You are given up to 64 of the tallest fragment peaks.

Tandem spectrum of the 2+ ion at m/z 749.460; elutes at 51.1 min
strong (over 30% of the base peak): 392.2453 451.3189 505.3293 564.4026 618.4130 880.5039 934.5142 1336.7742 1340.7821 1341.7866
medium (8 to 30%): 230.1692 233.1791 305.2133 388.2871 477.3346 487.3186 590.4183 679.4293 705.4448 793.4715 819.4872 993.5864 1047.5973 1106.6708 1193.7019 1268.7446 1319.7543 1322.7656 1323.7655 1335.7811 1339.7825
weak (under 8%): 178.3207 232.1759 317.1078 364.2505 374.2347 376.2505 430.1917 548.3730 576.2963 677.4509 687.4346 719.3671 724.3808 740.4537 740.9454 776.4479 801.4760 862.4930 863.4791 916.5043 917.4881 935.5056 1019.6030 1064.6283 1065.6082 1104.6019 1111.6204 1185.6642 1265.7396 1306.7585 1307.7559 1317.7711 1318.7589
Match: [+304.2071]-SLLSNDLK[+304.2071] (prob. 0.99)
Modifications: a TMTpro tag on the N-terminus and a TMTpro tag on K8
Formula: C54[13C]14H118N12[15N]4O20
Calculated mass: 1496.9059 Da
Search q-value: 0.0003
Order not fixed by the main ion series: none
Annotated peaks: 451.3189: y(1); 564.4026: y(2); 679.4293: y(3); 793.4715: y(4); 880.5039: y(5); 993.5864: y(6); 1106.6708: y(7); 392.2453: b(1); 505.3293: b(2); 618.4130: b(3); 705.4448: b(4); 819.4872: b(5); 934.5142: b(6); 1047.5973: b(7); 776.4479: y(4)-17; 862.4930: y(5)-18; 863.4791: y(5)-17; 487.3186: b(2)-18; 687.4346: b(4)-18; 801.4760: b(5)-18; 916.5043: b(6)-18; 917.4881: b(6)-17; 364.2505: a(1); 477.3346: a(2); 590.4183: a(3); 677.4509: a(4); 1019.6030: a(7); 740.4537: precursor-18(2+); 740.9454: precursor-17(2+); 317.1078: SND internal; 430.1917: LSND internal; 305.2133: tag ion

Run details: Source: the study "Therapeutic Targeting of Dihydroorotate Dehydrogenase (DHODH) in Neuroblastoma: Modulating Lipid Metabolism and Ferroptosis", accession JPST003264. Species of origin: Homo sapiens. The sample: strain: SK-N-BE(2)C; material: cells; medium: DMEM with 10% fetal bovine serum; mixed conditions: Regorafenib vs DMSO vehicle, DHODH shRNA knockdown vs LacZ control; fraction: fraction 7. The digestion used trypsin. Instrument used: Orbitrap Fusion Lumos. Fragmentation used: HCD.